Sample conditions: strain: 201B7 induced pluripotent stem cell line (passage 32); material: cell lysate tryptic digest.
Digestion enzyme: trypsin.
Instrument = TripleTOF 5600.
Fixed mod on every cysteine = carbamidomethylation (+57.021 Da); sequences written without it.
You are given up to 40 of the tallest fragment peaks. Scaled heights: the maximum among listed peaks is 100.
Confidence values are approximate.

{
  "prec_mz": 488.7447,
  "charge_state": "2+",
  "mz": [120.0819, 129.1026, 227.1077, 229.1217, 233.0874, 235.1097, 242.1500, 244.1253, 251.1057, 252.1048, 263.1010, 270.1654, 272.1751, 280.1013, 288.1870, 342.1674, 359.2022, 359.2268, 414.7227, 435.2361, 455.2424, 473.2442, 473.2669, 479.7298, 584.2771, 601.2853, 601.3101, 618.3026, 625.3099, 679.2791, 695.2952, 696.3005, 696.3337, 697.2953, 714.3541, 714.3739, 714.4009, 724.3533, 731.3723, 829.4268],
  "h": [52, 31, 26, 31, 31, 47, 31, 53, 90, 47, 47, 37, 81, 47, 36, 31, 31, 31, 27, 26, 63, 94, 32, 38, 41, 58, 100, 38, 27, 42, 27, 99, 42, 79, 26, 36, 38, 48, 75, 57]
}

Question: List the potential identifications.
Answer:
* FDLQNPSR (secure)

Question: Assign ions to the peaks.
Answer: y5 601.3101, y4 473.2442, y4-H2O 455.2424, y7 829.4268, imm F 120.0819, a2 235.1097, b2 263.1010, y5-NH3 584.2771, y6 714.4009, y3 359.2022

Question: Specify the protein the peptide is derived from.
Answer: SWI/SNF complex subunit SMARCC1 (SMARCC1, Q92922), residues 137 to 144.